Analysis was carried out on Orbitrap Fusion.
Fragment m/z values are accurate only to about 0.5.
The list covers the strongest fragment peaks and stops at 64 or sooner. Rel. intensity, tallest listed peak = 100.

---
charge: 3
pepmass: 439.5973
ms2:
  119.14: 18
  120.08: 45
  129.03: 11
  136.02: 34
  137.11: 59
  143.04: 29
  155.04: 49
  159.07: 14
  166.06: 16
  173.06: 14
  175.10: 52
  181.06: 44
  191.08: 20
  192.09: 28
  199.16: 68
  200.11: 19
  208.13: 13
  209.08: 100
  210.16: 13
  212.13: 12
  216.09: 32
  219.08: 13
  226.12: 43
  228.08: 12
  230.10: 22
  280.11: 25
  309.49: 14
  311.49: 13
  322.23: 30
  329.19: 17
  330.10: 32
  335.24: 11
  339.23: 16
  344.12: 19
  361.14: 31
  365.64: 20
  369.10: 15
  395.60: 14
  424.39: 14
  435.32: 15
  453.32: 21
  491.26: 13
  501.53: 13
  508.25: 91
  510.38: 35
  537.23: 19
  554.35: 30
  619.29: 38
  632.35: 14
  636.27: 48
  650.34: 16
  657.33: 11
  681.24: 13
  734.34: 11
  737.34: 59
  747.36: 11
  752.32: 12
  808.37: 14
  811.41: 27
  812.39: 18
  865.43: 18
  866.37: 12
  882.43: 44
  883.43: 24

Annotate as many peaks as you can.
137.11 [y(1)-H2O+] | 155.04 [y(1)+] | 199.16 [a(2)+] | 208.13 [y(2)-H2O+] | 209.08 [b(2)-H2O+ or y(2)-NH3+] | 226.12 [y(2)+] | 280.11 [b(3)-H2O+] | 339.23 [y(3)+] | 435.32 [b(4)+ or y(4)-H2O+] | 453.32 [y(4)+] | 510.38 [y(10)++] | 554.35 [y(5)+] | 650.34 [b(7)+] | 811.41 [y(8)+] | 812.39 [y(8)+ isotope] | 865.43 [y(9)-NH3+] | 866.37 [y(9)-NH3+ isotope] | 882.43 [y(9)+] | 883.43 [y(9)+ isotope]

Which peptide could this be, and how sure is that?
1. LIAHAGSLTNLAK(+8.01) - 99%

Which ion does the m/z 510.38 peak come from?
The annotation at m/z 510.38 is y(10)++, which stands for the last 10 residues (HAGSLTNLAK), charge 2+.